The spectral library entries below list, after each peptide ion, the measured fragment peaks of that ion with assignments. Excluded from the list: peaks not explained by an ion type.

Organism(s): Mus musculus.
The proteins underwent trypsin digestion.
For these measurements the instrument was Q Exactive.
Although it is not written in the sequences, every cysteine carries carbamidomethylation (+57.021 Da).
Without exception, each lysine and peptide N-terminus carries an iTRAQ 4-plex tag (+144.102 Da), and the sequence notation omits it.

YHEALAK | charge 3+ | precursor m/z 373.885
102.055 | 411 "imm E"
110.071 | 221 "imm H"
145.108 | 198 "tag ion"
157.134 | 72 "AL-CO internal"
173.092 | 41 "EA-CO internal"
185.128 | 26 "AL internal"
201.087 | 38 "EA internal"
223.119 | 273 "b2²⁺"
249.098 | 47 "HE-H2O internal"
267.109 | 31 "HE internal"
280.177 | 59 "a1"
287.641 | 292 "b3²⁺"
291.215 | 728 "y1"
308.172 | 184 "b1"
323.159 | 114 "b4²⁺"
345.225 | 44 "y2-NH3"
362.252 | 999 "y2"
417.236 | 124 "a2"
445.232 | 385 "b2"
475.336 | 176 "y3"
546.278 | 25 "a3"
546.373 | 57 "y4"
574.274 | 117 "b3"
645.312 | 40 "b4"
Chance of being right: 99%

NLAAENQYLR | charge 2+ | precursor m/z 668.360
136.076 | 244 "imm Y"
145.108 | 528 "tag ion"
158.093 | 136 "y1-NH3"
175.119 | 783 "y1"
231.156 | 171 "a1"
243.109 | 154 "NQ internal"
259.152 | 845 "b1"
271.176 | 110 "y2-NH3"
288.202 | 100 "y2"
344.241 | 172 "a2"
372.236 | 391 "b2"
406.172 | 95 "NQY internal"
434.240 | 99 "y3-NH3"
443.273 | 461 "b3"
451.266 | 101 "y3"
514.311 | 225 "b4"
579.329 | 89 "y4"
643.353 | 171 "b5"
659.850 | 90 "precursor-NH3²⁺"
676.341 | 127 "y5-NH3"
693.368 | 463 "y5"
757.401 | 109 "b6"
822.411 | 305 "y6"
885.453 | 162 "b7"
893.448 | 720 "y7"
964.484 | 999 "y8"
1077.568 | 774 "y9"
Chance of being right: 99%

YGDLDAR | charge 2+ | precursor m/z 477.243
136.076 | 140 "imm Y"
145.108 | 175 "tag ion"
158.092 | 104 "y1-NH3"
175.119 | 286 "y1"
229.130 | 87 "y2-NH3"
246.156 | 999 "y2"
280.179 | 33 "a1"
308.172 | 44 "b1"
474.267 | 107 "y4"
480.221 | 278 "b3"
593.304 | 48 "b4"
646.316 | 92 "y6"
708.332 | 152 "b5"
Chance of being right: 99%

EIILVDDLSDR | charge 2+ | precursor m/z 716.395
145.108 | 240 "tag ion"
158.092 | 111 "y1-NH3"
175.119 | 939 "y1"
201.123 | 66 "LS internal"
246.157 | 380 "a1"
273.119 | 87 "y2-NH3"
274.152 | 999 "b1"
359.242 | 181 "a2"
360.151 | 93 "y3-NH3"
377.178 | 78 "y3"
387.236 | 934 "b2"
443.213 | 88 "LVDD internal"
472.325 | 157 "a3"
490.262 | 834 "y4"
500.320 | 653 "b3"
605.288 | 630 "y5"
613.404 | 225 "b4"
707.390 | 67 "precursor-H2O²⁺"
720.315 | 323 "y6"
819.384 | 450 "y7"
932.469 | 634 "y8"
942.526 | 57 "b7"
1045.552 | 477 "y9"
1158.638 | 434 "y10"
Chance of being right: 99%